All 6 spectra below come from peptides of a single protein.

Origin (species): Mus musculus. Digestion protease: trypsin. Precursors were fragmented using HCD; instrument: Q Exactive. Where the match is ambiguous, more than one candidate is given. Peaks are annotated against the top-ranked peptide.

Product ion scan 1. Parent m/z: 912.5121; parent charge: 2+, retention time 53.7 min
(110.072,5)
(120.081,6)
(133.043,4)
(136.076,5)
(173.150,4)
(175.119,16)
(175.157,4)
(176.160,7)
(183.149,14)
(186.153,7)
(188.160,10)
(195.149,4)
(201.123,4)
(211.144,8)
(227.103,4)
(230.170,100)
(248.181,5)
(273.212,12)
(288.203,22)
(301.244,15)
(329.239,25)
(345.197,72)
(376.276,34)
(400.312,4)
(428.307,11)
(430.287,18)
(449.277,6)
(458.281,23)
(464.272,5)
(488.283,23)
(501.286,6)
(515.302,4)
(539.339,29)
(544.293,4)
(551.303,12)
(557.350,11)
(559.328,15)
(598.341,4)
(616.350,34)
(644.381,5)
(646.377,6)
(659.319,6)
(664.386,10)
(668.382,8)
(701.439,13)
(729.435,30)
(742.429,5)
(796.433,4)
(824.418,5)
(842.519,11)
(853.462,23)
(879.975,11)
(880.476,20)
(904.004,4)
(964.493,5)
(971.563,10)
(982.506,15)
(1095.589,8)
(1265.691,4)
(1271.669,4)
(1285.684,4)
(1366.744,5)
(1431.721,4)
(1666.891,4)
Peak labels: 376.276 (y1) | 539.339 (y2) | 668.382 (y3) | 796.433 (y4) | 853.462 (y5) | 982.506 (y6) | 1095.589 (y7) | 1265.691 (y9) | 1366.744 (y10) | 345.197 (b1) | 458.281 (b2) | 559.328 (b3) | 616.350 (b4) | 729.435 (b5) | 842.519 (b6) | 971.563 (b7) | 1285.684 (b10) | 964.493 (y6-H2O) | 598.341 (b4-H2O) | 1431.721 (b11-NH3) | 430.287 (a2) | 701.439 (a5) | 904.004 (parent-NH3^2) | 136.076 (imm(Y)) | 230.170 (cleaved tag)
Sequence: [+229.1629]-DITGLIEGQEYK[+229.1629]
Estimated confidence: 99%
Other contenders: n/a

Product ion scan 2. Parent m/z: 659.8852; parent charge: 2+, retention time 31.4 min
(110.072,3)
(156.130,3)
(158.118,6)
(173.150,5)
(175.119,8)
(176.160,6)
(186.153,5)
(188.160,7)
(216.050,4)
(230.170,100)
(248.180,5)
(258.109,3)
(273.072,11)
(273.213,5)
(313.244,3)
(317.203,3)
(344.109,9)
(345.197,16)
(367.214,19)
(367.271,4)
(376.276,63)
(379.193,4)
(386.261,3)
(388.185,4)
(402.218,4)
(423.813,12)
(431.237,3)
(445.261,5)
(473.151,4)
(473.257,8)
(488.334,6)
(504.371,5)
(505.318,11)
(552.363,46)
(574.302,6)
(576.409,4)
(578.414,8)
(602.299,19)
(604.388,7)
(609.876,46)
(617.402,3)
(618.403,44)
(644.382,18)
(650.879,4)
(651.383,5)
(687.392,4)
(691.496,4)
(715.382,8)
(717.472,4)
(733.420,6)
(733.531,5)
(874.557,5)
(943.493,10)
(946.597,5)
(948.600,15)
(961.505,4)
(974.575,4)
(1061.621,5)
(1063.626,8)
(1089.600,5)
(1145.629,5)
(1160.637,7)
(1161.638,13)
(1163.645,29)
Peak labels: 376.276 (y1) | 604.388 (y2) | 717.472 (y3) | 974.575 (y6) | 345.197 (b1) | 402.218 (b2) | 473.257 (b3) | 602.299 (b4) | 715.382 (b5) | 943.493 (b6) | 317.203 (a1) | 445.261 (a3) | 574.302 (a4) | 687.392 (a5) | 650.879 (parent-H2O^2) | 258.109 (int(GAE)) | 230.170 (cleaved tag) | 651.383 (parent-H2O^2+i)
Sequence: [+229.1629]-DGAEIK[+100.0160]K[+229.1629]
Estimated confidence: 90%
Other contenders: n/a

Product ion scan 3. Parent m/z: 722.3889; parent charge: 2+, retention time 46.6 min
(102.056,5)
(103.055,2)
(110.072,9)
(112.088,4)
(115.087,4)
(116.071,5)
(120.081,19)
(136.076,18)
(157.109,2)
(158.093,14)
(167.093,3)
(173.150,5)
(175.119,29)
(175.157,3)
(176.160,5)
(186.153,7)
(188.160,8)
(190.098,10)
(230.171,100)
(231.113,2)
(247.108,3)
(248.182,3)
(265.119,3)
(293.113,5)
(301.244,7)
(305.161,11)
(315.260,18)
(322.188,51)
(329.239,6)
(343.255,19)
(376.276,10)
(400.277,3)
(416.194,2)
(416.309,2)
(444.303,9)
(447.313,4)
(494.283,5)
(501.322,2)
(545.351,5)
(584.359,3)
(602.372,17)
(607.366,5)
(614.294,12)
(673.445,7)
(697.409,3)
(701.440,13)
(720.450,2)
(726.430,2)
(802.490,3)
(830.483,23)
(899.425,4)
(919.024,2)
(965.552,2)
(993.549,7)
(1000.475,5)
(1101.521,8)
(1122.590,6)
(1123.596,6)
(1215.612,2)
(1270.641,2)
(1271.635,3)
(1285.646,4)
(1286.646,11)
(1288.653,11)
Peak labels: 175.119 (y1) | 322.188 (y2) | 614.294 (y4) | 899.425 (y7) | 1000.475 (y8) | 1101.521 (y9) | 343.255 (b1) | 444.303 (b2) | 545.351 (b3) | 602.372 (b4) | 701.440 (b5) | 830.483 (b6) | 993.549 (b7) | 1122.590 (b8) | 157.109 (y1-H2O) | 158.093 (y1-NH3) | 305.161 (y2-NH3) | 584.359 (b4-H2O) | 315.260 (a1) | 416.309 (a2) | 673.445 (a5) | 802.490 (a6) | 965.552 (a7) | 265.119 (int(EY-CO)) | 293.113 (int(EY)) | 102.056 (imm(E)) | 112.088 (imm(R-NH3)) | 120.081 (imm(F)) | 136.076 (imm(Y)) | 230.171 (cleaved tag) | 1123.596 (b8+i)
Sequence: [+229.1629]-LTTGVEYQ[+0.9840]FR
Estimated confidence: 99%
Other contenders: n/a

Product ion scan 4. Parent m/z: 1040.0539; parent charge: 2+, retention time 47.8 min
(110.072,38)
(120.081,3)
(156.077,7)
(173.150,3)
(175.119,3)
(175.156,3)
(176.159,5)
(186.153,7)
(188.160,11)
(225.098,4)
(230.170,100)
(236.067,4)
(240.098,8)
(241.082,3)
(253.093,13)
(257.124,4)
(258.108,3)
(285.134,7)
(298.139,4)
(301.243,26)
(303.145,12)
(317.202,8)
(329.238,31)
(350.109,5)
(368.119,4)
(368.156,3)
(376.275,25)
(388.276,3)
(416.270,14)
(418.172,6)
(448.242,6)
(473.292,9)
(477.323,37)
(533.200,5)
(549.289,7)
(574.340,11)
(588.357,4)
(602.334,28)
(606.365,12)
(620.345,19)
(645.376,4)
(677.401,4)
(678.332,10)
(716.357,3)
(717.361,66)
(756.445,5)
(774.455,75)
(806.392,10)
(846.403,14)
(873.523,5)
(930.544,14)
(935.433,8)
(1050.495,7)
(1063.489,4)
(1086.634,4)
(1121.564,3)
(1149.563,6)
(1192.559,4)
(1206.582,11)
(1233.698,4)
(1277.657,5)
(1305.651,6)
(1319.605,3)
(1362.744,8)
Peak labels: 376.275 (y1) | 477.323 (y2) | 606.365 (y3) | 677.401 (y4) | 774.455 (y5) | 873.523 (y6) | 930.544 (y7) | 1086.634 (y9) | 1233.698 (y10) | 1362.744 (y11) | 329.238 (b1) | 416.270 (b2) | 473.292 (b3) | 602.334 (b4) | 717.361 (b5) | 846.403 (b6) | 1050.495 (b8) | 1149.563 (b9) | 1206.582 (b10) | 1305.651 (b11) | 588.357 (y3-H2O) | 756.445 (y5-H2O) | 301.243 (a1) | 388.276 (a2) | 574.340 (a4) | 1121.564 (a9) | 1277.657 (a11) | 298.139 (int(PAE)) | 120.081 (imm(F)) | 230.170 (cleaved tag)
Sequence: [+229.1629]-VSGEN[+0.9840]EFGVGVPAETK[+229.1629]
Estimated confidence: 99%
Other contenders: n/a

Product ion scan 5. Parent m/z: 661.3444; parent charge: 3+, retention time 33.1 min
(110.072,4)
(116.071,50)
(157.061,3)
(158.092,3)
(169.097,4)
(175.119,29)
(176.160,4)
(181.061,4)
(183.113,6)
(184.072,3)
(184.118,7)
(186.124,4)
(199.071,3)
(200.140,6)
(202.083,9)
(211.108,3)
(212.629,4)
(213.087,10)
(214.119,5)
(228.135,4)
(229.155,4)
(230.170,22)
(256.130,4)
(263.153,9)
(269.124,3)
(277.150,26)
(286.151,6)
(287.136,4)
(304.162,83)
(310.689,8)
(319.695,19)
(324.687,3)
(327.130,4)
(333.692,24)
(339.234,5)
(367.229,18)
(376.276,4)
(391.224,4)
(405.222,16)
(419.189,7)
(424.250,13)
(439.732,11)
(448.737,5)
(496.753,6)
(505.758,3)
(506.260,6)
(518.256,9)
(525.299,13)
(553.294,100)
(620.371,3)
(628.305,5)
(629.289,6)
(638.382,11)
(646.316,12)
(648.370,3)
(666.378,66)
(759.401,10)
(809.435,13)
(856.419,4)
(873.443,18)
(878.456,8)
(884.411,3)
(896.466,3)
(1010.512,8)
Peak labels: 175.119 (y1) | 304.162 (y2) | 419.189 (y3) | 518.256 (y4) | 646.316 (y5) | 759.401 (y6) | 873.443 (y7) | 367.229 (b1) | 184.118 (b1^2) | 424.250 (b2) | 212.629 (b2^2) | 553.294 (b3) | 277.150 (b3^2) | 666.378 (b4) | 333.692 (b4^2) | 809.435 (b5) | 405.222 (b5^2) | 896.466 (b6) | 448.737 (b6^2) | 1010.512 (b7) | 505.758 (b7^2) | 158.092 (y1-NH3) | 286.151 (y2-H2O) | 287.136 (y2-NH3) | 628.305 (y5-H2O) | 629.289 (y5-NH3) | 856.419 (y7-NH3) | 648.370 (b4-H2O) | 324.687 (b4-H2O^2) | 878.456 (b6-H2O) | 439.732 (b6-H2O^2) | 496.753 (b7-H2O^2) | 339.234 (a1) | 525.299 (a3) | 638.382 (a4) | 184.072 (int(SN-H2O)) | 186.124 (int(NV-CO)) | 200.140 (int(NL-CO)) | 202.083 (int(SN)) | 214.119 (int(NV)) | 228.135 (int(NL)) | 110.072 (imm(H)) | 230.170 (cleaved tag)
Sequence: [+229.1629]-HGEIE[+14.0157]SNVNLQVDER
Estimated confidence: 90%
Other contenders: n/a

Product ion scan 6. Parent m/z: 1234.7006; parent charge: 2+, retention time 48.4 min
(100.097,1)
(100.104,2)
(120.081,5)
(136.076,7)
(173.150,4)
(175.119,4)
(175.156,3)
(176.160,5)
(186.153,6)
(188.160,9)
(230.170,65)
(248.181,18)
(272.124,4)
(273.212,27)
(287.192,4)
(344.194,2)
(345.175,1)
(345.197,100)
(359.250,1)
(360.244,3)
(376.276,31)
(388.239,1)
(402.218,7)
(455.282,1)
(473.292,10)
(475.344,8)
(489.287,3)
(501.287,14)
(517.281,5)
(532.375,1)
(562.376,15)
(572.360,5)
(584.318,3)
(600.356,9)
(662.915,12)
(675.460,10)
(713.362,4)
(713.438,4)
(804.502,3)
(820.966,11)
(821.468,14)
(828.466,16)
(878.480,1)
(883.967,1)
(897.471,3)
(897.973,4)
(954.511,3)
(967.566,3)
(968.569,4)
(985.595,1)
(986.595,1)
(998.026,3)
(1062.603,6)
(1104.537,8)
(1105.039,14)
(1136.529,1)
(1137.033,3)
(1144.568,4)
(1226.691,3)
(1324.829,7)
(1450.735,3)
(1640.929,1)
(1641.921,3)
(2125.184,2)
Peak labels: 376.276 (y1) | 475.344 (y2) | 562.376 (y3) | 675.460 (y4) | 804.502 (y5) | 967.566 (y6) | 1324.829 (y7) | 1640.929 (y10) | 820.966 (y10^2) | 878.480 (y11^2) | 1062.603 (y15^2) | 345.197 (b1) | 402.218 (b2) | 501.287 (b3) | 600.356 (b4) | 713.438 (b5) | 828.466 (b6) | 1144.568 (b9) | 897.471 (b12^2) | 359.250 (y1-NH3) | 473.292 (a3) | 572.360 (a4) | 136.076 (imm(Y)) | 230.170 (cleaved tag) | 821.468 (y10^2+i) | 897.973 (b12^2+i)
Sequence: [+229.1629]-N[+0.9840]GVVLDSNDK[+229.1629]YEISVK[+229.1629]
Estimated confidence: 99%
Other contenders: n/a

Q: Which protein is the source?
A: Titin (Ttn, A2ASS6).